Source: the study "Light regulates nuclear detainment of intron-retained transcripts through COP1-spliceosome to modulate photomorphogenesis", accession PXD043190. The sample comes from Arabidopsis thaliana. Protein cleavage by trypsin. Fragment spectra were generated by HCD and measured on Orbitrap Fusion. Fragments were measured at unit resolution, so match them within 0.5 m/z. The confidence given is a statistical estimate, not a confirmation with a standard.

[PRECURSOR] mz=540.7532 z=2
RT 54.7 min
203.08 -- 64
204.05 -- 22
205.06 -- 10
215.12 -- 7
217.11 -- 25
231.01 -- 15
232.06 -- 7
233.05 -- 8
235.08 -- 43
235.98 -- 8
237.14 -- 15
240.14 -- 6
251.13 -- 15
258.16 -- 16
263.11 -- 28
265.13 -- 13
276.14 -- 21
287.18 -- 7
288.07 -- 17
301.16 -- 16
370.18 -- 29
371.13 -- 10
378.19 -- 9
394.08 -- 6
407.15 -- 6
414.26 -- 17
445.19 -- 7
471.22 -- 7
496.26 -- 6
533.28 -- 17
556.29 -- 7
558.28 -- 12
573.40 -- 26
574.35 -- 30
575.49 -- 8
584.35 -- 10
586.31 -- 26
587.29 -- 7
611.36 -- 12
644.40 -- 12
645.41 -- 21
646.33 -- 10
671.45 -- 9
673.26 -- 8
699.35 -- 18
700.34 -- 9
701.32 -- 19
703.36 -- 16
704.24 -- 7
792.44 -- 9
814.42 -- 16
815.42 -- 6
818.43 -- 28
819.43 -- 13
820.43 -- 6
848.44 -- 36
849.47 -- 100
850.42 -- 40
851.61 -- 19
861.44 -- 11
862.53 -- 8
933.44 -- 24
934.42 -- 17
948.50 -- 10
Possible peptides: {"FDDGLYHLT": "near certain"}
Modified residues: none
Monoisotopic mass: 1079.4924 Da
Explained intensity: 28%
Bonds covered: 7 of 8
Specificity: one end was not made by the enzyme
Assignments: 233.05 -> y2 | 370.18 -> y3 | 533.28 -> y4 | 646.33 -> y5 | 703.36 -> y6 | 818.43 -> y7 | 933.44 -> y8 | 263.11 -> b2 | 378.19 -> b3 | 848.44 -> b7 | 215.12 -> y2-H2O | 235.08 -> a2 | 407.15 -> a4 | 371.13 -> y3 13C | 704.24 -> y6 13C | 819.43 -> y7 13C | 934.42 -> y8 13C